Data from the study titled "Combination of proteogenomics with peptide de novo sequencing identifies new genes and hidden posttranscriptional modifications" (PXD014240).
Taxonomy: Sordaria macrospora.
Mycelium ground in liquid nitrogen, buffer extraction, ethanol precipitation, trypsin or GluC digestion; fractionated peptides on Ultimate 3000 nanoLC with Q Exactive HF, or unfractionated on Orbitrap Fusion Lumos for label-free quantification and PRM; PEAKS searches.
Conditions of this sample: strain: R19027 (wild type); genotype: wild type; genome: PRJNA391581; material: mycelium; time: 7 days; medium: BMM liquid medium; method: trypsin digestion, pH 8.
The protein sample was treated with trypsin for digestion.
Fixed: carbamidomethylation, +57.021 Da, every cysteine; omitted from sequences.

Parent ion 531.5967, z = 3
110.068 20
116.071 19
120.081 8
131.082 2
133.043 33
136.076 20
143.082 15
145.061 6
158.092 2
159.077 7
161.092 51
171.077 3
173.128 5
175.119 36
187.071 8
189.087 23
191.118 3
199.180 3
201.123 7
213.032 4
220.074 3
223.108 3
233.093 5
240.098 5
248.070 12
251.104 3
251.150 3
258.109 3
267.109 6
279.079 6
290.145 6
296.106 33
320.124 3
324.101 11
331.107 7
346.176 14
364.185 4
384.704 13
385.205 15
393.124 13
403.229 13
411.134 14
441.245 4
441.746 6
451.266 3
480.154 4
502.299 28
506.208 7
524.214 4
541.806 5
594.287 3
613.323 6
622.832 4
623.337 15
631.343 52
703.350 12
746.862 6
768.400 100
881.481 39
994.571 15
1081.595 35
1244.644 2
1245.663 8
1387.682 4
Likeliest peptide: TSCYSLIHEVLDR - 99%
Elemental formula: C68H109N19O23S | Calculated mass: 1591.7664 Da | Bonds covered: 11 of 12 | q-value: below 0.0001 | Source protein: Non-repetitive nucleoporin (SMACR_01145, A0A8S8ZP08) | Measured neutral mass: 1591.768 Da
Ions assigned:
- 175.119: y1
- 290.145: y2
- 403.229: y3
- 502.299: y4
- 631.343: y5
- 768.400: y6
- 384.704: y6 2+
- 881.481: y7
- 441.245: y7 2+
- 994.571: y8
- 1081.595: y9
- 1244.644: y10
- 622.832: y10 2+
- 189.087: b2
- 158.092: y1-NH3
- 613.323: y5-H2O
- 1387.682: y11-NH3
- 171.077: b2-H2O
- 331.107: b3-H2O
- 161.092: a2
- 173.128: internal SL-CO
- 201.123: internal SL
- 220.074: internal SC-CO
- 223.108: internal YS-CO
- 233.093: internal YS-H2O
- 248.070: internal SC
- 251.104: internal YS
- 251.150: internal IH
- 267.109: internal HE
- 296.106: internal CY-CO
- 324.101: internal CY
- 346.176: internal YSL-H2O
- 364.185: internal YSL
- 393.124: internal SCY-H2O
- 411.134: internal SCY
- 451.266: internal SLIH
- 524.214: internal CYSL
- 133.043: C(cam) immonium
- 136.076: Y immonium